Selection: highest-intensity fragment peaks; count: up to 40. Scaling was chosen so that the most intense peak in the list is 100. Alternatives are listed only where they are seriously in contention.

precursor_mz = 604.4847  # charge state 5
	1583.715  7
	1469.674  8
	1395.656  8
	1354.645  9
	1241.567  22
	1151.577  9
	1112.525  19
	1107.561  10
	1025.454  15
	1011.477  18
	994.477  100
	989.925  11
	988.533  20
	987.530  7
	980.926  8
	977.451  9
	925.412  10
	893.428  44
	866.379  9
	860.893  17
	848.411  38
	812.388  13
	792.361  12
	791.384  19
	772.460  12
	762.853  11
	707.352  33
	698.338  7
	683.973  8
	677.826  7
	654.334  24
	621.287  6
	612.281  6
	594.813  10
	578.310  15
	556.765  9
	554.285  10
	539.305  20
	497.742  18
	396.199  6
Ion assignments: [(396.199, "y7^2"), (539.305, "y5"), (556.765, "y10^2"), (612.281, "y11-H2O^2"), (621.287, "y11^2"), (654.334, "y6"), (677.826, "y12^2"), (683.973, "y18^3"), (791.384, "y7"), (792.361, "y14^2"), (848.411, "y8"), (860.893, "y15^2"), (925.412, "y16^2"), (980.926, "y17-H2O^2"), (989.925, "y17^2"), (1011.477, "y9"), (1025.454, "y18^2"), (1112.525, "y10"), (1151.577, "b11-H2O"), (1241.567, "y11"), (1354.645, "y12"), (1469.674, "y13"), (1583.715, "y14")]
Proposed peptide: ILVNEQGNTAEEHNDIETYGHDGVHAR (99%)
Mods: none | Formula: C126H192N40O47 | Matched intensity: 48% | Bonds covered: 14 of 26 | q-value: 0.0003 | Protein: Dentin sialophosphoprotein (Dspp, P97399) | Protein positions: 101-127 | Protein's organism: Mus musculus | Precursor neutral mass: 3017.387 Da

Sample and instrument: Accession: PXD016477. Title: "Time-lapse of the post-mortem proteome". Sample origin: Mus musculus. Dentaries cleaned, crushed, HCl-demineralised; pellet resuspended in ammonium bicarbonate/DTT/urea, trypsin digested; nano-LC C18 120 min gradient on Q Exactive, DDA top-10, label-free spectral counting. Experimental condition: strain: CBB6F1; material: mandible (dentary); genotype: wild type; treatment: post-mortem at 21 °C; time: 24 h post-mortem. Cleaved with trypsin. Which instrument? Q Exactive.